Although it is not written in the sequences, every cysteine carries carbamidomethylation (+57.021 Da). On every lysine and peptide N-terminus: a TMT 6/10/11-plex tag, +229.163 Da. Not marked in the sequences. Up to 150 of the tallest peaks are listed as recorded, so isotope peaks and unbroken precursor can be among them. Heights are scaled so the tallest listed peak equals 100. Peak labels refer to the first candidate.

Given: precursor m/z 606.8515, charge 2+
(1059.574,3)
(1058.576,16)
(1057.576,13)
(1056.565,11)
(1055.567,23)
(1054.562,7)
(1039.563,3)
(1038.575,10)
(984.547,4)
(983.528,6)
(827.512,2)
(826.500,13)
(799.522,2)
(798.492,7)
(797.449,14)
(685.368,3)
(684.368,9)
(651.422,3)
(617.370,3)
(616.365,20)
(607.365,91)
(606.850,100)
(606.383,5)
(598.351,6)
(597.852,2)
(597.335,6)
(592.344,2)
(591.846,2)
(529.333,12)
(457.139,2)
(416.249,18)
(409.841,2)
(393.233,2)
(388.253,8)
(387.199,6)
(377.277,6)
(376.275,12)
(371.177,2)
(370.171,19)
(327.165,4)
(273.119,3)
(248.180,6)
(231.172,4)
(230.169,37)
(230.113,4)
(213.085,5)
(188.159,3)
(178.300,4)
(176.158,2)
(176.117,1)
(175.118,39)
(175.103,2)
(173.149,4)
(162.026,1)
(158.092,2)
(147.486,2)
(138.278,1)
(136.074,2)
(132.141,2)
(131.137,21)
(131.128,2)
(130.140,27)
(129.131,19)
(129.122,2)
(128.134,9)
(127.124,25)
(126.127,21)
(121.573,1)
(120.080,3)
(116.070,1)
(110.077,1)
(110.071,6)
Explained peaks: 175.118 (y1 +R); 387.199 (y3 +PD); 597.335 (y5 +PL); 684.368 (y6 +S); 797.449 (y7 +L); 416.249 (b1 +W); 529.333 (b2 +L); 616.365 (b3 +S); 826.500 (b5 +PL); 1038.575 (b7 +PD); 158.092 (y1-17); 273.119 (y2-17); 370.171 (y3-17); 598.351 (b3-18); 388.253 (a1); 606.850 (p^2); 213.085 (int. PD); 230.169 (cleaved tag); 126.127 (reporter ion); 127.124 (reporter ion); 128.134 (reporter ion); 129.131 (reporter ion); 130.140 (reporter ion); 131.137 (reporter ion); 132.141 (reporter ion M+1); 231.172 (cleaved tag M+1); 371.177 (y3-17 M+1); 617.370 (b3 M+1); 685.368 (y6 M+1)
Rank 1: WLSPLPDR (prob. 98%)
Mods: only the fixed ones; Error: +1.6 ppm; Share of listed intensity explained: 62%; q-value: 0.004; Precursor neutral mass: 1211.688 Da

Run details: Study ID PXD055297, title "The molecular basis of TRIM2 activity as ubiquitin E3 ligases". Organisms in this study: Homo sapiens and Mus musculus. Conditions of this sample: method: TMT isobaric labelling, high pH reversed-phase fractionation, nanoLC-MS/MS DDA; fraction: fraction 3. The protease used was trypsin. Spectra were acquired by HCD fragmentation.